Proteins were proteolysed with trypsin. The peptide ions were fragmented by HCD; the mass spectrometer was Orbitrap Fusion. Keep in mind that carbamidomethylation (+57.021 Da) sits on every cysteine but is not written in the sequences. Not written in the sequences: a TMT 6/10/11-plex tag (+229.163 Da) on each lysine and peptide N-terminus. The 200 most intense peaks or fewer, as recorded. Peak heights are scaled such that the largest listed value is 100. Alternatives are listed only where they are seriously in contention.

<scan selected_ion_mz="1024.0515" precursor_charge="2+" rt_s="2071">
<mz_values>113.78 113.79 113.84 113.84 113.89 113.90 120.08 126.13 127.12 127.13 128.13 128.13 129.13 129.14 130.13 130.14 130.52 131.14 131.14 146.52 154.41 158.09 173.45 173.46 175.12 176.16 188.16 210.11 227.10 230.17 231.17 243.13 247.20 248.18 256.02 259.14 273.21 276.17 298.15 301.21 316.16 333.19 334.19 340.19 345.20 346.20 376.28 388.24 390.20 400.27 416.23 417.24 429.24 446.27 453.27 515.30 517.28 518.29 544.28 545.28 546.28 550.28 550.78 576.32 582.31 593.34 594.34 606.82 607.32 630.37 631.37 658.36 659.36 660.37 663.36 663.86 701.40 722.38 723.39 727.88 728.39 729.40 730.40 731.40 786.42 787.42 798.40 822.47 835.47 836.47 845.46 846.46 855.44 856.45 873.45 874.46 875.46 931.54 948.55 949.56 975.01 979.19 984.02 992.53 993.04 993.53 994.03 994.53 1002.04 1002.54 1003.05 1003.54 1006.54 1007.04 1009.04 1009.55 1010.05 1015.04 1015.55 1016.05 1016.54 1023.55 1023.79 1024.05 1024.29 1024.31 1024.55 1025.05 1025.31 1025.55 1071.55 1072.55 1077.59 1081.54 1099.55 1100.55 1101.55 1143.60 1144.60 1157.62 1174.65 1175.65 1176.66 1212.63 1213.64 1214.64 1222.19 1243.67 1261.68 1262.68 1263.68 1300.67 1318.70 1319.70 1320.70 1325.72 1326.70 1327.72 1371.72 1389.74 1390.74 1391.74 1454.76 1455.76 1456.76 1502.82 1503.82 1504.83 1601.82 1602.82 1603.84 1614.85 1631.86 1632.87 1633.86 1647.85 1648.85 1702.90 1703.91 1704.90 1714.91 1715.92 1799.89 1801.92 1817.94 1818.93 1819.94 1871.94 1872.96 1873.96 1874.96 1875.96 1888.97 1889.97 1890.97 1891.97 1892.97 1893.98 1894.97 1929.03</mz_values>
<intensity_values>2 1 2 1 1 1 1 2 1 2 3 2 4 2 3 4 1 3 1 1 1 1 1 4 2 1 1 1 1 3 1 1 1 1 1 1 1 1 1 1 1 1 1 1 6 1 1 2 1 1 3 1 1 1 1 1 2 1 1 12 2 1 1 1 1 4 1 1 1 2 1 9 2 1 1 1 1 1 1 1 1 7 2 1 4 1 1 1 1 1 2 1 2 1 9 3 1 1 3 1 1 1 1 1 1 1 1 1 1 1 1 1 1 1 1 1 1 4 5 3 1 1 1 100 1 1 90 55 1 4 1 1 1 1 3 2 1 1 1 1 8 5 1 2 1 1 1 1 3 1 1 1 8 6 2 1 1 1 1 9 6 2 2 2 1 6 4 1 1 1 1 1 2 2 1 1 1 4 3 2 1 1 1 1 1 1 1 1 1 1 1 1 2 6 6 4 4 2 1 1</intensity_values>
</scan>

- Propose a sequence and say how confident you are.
  DAELAGSPELLEFLGTR
Reliability: 99%
Other possibilities: none

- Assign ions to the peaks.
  [(120.08, "immonium F"), (126.13, "reporter"), (127.12, "reporter"), (127.13, "reporter"), (128.13, "reporter"), (128.13, "reporter"), (129.13, "reporter"), (129.14, "reporter"), (130.13, "reporter"), (130.14, "reporter"), (131.14, "reporter"), (131.14, "reporter"), (158.09, "y1-NH3"), (175.12, "y1"), (227.10, "internal PE"), (230.17, "tag ion"), (231.17, "tag ion isotope"), (243.13, "internal EL"), (259.14, "y2-NH3"), (276.17, "y2"), (316.16, "y3-NH3"), (333.19, "y3"), (334.19, "y3 isotope"), (340.19, "internal PEL"), (345.20, "b1"), (346.20, "b1 isotope"), (388.24, "a2"), (390.20, "internal LEF"), (416.23, "b2"), (417.24, "b2 isotope"), (429.24, "y4-NH3"), (446.27, "y4"), (453.27, "internal PELL"), (517.28, "a3"), (518.29, "a3 isotope"), (545.28, "b3"), (546.28, "b3 isotope"), (576.32, "y5-NH3"), (582.31, "internal PELLE"), (593.34, "y5"), (594.34, "y5 isotope"), (630.37, "a4"), (631.37, "a4 isotope"), (658.36, "b4"), (659.36, "b4 isotope"), (660.37, "b4 2nd isotope"), (701.40, "a5"), (722.38, "y6"), (723.39, "y6 isotope"), (729.40, "b5"), (730.40, "b5 isotope"), (731.40, "b5 2nd isotope"), (786.42, "b6"), (787.42, "b6 isotope"), (835.47, "y7"), (836.47, "y7 isotope"), (845.46, "a7"), (846.46, "a7 isotope"), (855.44, "b7-H2O"), (856.45, "b7-H2O isotope"), (873.45, "b7"), (874.46, "b7 isotope"), (875.46, "b7 2nd isotope"), (948.55, "y8"), (949.56, "y8 isotope"), (1015.04, "parent-H2O 2+"), (1015.55, "parent-H2O 2+ isotope"), (1016.05, "parent-H2O 2+ 2nd isotope"), (1024.05, "parent 2+"), (1024.55, "parent 2+ isotope"), (1025.05, "parent 2+ 2nd isotope"), (1025.55, "parent 2+ 3rd isotope"), (1071.55, "a9"), (1072.55, "a9 isotope"), (1077.59, "y9"), (1081.54, "b9-H2O"), (1099.55, "b9"), (1100.55, "b9 isotope"), (1101.55, "b9 2nd isotope"), (1157.62, "y10-NH3"), (1174.65, "y10"), (1175.65, "y10 isotope"), (1176.66, "y10 2nd isotope"), (1212.63, "b10"), (1213.64, "b10 isotope"), (1214.64, "b10 2nd isotope"), (1243.67, "y11-H2O"), (1261.68, "y11"), (1262.68, "y11 isotope"), (1318.70, "y12"), (1319.70, "y12 isotope"), (1320.70, "y12 2nd isotope"), (1325.72, "b11"), (1371.72, "y13-H2O"), (1389.74, "y13"), (1390.74, "y13 isotope"), (1391.74, "y13 2nd isotope"), (1454.76, "b12"), (1455.76, "b12 isotope"), (1456.76, "b12 2nd isotope"), (1502.82, "y14"), (1503.82, "y14 isotope"), (1504.83, "y14 2nd isotope"), (1601.82, "b13"), (1602.82, "b13 isotope"), (1631.86, "y15"), (1632.87, "y15 isotope"), (1633.86, "y15 2nd isotope"), (1702.90, "y16"), (1703.91, "y16 isotope"), (1704.90, "y16 2nd isotope"), (1714.91, "b14"), (1715.92, "b14 isotope")]

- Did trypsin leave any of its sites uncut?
  Missed cleavages: none.

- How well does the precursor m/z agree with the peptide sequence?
  Theoretical m/z 1024.0491; mass error +2.4 ppm.

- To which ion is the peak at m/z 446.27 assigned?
  You are looking at y4 at m/z 446.27, which corresponds to the last 4 residues (LGTR), charge 1+.